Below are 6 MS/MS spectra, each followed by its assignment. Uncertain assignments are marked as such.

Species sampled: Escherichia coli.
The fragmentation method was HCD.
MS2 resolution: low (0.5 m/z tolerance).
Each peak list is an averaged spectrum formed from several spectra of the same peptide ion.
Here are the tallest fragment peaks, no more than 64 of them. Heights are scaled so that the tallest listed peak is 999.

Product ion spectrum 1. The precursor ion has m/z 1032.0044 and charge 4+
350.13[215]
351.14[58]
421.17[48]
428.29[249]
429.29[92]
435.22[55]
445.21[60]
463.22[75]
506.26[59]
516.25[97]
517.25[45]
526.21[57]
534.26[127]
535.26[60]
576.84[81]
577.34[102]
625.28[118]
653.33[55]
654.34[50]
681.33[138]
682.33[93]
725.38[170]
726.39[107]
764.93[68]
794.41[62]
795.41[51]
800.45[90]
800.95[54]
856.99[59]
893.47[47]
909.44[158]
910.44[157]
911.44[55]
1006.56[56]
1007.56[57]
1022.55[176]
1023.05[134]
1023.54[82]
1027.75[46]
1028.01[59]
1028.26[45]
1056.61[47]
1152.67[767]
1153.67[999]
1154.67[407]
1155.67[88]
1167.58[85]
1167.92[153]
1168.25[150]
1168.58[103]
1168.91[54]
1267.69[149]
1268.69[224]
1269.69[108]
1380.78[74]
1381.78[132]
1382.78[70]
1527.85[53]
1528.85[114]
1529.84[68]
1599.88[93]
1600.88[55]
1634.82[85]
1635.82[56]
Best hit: EVC[+57.0215]HVPLIASGGAGTMEHFLEAFRDADVDGALAASVFHK, tentative
Identified fragments: 526.21 -> b_4; 625.28 -> b_5; 725.38 -> b_15^2+; 909.44 -> b_25^3+; 1027.75 -> p-H2O^4+; 1153.67 -> b_22^2+; 1167.92 -> y_34^3+

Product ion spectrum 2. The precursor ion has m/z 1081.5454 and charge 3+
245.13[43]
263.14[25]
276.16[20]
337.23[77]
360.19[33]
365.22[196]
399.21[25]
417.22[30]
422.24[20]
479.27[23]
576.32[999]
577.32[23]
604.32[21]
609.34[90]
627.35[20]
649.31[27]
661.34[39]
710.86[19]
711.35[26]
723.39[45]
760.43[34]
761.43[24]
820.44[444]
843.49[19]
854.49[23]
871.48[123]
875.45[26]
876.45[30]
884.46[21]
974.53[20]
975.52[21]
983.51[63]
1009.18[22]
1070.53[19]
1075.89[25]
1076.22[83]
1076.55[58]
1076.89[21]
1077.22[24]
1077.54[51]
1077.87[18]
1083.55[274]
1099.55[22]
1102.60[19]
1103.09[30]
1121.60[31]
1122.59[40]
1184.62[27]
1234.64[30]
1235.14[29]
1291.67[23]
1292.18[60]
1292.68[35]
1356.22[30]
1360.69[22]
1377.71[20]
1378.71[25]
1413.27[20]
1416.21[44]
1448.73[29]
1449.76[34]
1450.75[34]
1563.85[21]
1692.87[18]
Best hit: FAAENKNTYGALASLELAQQFVDKN[+0.9840]ELEK, leaning; or FAAENKN[+0.9840]TYGALASLELAQQFVDKNELEK, doubtful
Species: Escherichia coli
Identified fragments (best match): 276.16 -> y_2; 661.34 -> b_6; 975.52 -> y_8; 1122.59 -> y_9; 1234.64 -> y_22^2+; 1291.67 -> y_23^2+; 1360.69 -> y_11-H2O; 1378.71 -> y_11; 1449.76 -> y_12; 1450.75 -> y_12 13C

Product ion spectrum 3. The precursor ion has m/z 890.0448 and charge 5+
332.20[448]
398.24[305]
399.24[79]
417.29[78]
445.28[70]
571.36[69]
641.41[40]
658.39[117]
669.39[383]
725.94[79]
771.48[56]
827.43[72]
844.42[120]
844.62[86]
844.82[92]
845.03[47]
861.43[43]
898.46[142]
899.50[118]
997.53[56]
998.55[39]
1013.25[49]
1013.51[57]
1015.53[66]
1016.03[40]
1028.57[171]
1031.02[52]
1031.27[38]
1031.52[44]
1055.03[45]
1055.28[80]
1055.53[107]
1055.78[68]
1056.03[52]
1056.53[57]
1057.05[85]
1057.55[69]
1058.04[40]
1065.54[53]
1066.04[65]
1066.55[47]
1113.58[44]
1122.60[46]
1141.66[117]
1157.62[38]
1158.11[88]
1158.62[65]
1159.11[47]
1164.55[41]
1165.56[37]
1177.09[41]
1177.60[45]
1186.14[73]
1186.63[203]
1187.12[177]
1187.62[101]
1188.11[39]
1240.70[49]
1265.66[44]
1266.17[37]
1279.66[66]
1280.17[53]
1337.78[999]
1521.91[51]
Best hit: GATPAASDIQEAKEILVEHYDNIEQKIDDIDHEIADLQAK, tentative; or GATPAASDIQEAKEILVEHYDN[+0.9840]IEQKIDNIDHEIADLQAK, doubtful; or GATPAASDIQEAKEILVEHYDNIEQKIDN[+0.9840]IDHEIADLQAK, doubtful
Identified fragments (best match): 398.24 -> b_5; 399.24 -> b_5 13C; 1122.60 -> y_10-NH3; 1141.66 -> b_31^3+; 1177.09 -> b_22^2+; 1240.70 -> b_13

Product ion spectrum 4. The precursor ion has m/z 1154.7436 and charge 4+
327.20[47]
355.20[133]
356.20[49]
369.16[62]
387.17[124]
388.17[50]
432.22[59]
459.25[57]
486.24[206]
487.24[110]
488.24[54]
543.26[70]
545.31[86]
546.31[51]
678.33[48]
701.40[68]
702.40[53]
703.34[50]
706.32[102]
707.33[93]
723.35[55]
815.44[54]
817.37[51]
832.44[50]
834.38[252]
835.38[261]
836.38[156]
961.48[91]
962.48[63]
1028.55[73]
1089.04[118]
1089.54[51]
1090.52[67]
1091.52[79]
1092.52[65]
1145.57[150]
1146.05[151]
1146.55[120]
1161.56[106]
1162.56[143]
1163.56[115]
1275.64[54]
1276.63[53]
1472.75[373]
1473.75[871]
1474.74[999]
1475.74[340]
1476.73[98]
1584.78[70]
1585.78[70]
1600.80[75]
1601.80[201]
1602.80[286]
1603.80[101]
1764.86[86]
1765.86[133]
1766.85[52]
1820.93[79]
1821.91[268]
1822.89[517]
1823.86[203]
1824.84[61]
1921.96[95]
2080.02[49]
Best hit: GGNMVDQDWM[+15.9949]DSSN[+0.9840]PGTWTDESRHPDTQLN[+0.9840]YANEFDLNIK, doubtful; or GGN[+0.9840]M[+15.9949]VDQDWMDSSNPGTWTDESRHPDTQLN[+0.9840]YANEFDLNIK, doubtful; or GGN[+0.9840]M[+15.9949]VDQDWMDSSN[+0.9840]PGTWTDESRHPDTQLNYANEFDLNIK, doubtful; or GGN[+0.9840]M[+15.9949]VDQDWMDSSNPGTWTDESRHPDTQLNYAN[+0.9840]EFDLNIK, doubtful
Identified fragments (best match): 459.25 -> b_5; 817.37 -> b_8; 1089.04 -> y_28^3+

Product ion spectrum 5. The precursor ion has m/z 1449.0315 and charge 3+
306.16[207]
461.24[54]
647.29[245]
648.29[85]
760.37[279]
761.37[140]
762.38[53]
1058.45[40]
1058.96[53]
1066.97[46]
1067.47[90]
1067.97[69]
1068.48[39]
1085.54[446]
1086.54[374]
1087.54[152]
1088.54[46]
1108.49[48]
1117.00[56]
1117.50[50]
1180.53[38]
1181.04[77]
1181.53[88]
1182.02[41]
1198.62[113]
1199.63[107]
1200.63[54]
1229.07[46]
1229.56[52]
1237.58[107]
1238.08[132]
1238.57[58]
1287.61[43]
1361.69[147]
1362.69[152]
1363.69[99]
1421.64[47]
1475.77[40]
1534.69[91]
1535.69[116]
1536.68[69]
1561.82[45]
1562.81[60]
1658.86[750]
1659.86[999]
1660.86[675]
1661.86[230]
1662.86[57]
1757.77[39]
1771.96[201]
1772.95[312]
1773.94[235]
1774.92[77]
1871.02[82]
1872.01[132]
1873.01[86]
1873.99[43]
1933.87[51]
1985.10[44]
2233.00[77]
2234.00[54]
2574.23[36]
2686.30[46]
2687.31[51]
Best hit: FSAAN[+0.9840]IWYGHGTDN[+0.9840]PWDEAVQLVLPSLYLPLDIPEDMR, fairly confident
Species: Escherichia coli
Identified fragments: 306.16 -> y_2 or b_3; 647.29 -> y_5; 648.29 -> y_5 13C; 760.37 -> y_6; 761.37 -> y_6 13C; 1058.96 -> b_19-H2O^2+; 1067.47 -> y_9-H2O; 1067.97 -> b_19^2+; 1085.54 -> y_9; 1086.54 -> y_9 13C; 1108.49 -> b_20-H2O^2+; 1117.50 -> b_20^2+; 1180.53 -> y_10-H2O; 1181.53 -> b_21^2+; 1198.62 -> y_10; 1199.63 -> y_10 13C; 1229.07 -> b_22-H2O^2+; 1238.08 -> b_22^2+; 1287.61 -> b_23^2+; 1361.69 -> y_11; 1362.69 -> y_11 13C; 1421.64 -> b_13; 1536.68 -> b_14; 1561.82 -> y_13; 1658.86 -> y_14; 1771.96 -> y_15; 1871.02 -> y_16; 1985.10 -> y_34^2+; 2234.00 -> b_20; 2574.23 -> b_23

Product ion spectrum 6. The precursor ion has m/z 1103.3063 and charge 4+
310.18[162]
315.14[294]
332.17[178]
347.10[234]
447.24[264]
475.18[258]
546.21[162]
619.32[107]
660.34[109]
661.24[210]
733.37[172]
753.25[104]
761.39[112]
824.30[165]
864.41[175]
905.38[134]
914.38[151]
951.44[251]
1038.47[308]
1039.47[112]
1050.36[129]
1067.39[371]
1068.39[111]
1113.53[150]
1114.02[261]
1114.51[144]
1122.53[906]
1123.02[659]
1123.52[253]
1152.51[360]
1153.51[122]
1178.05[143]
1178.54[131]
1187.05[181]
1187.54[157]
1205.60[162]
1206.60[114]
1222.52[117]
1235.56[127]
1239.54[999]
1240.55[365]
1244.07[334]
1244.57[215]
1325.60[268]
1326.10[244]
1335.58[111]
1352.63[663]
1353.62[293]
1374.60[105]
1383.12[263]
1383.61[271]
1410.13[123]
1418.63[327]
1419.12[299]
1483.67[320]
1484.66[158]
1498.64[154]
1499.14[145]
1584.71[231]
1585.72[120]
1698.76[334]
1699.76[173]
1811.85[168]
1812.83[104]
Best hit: GEIHAAGLDVFEQEPLSVDSPLLSM[+15.9949]ANVVAVPHIGSATHETR, tentative
Identified fragments: 864.41 -> b_9; 1187.54 -> y_11-H2O; 1205.60 -> y_11; 1206.60 -> y_11 13C; 1239.54 -> b_12; 1240.55 -> b_12 13C; 1244.07 -> b_24-H2O^2+; 1325.60 -> y_38^3+; 1352.63 -> y_26^2+; 1419.12 -> b_27^2+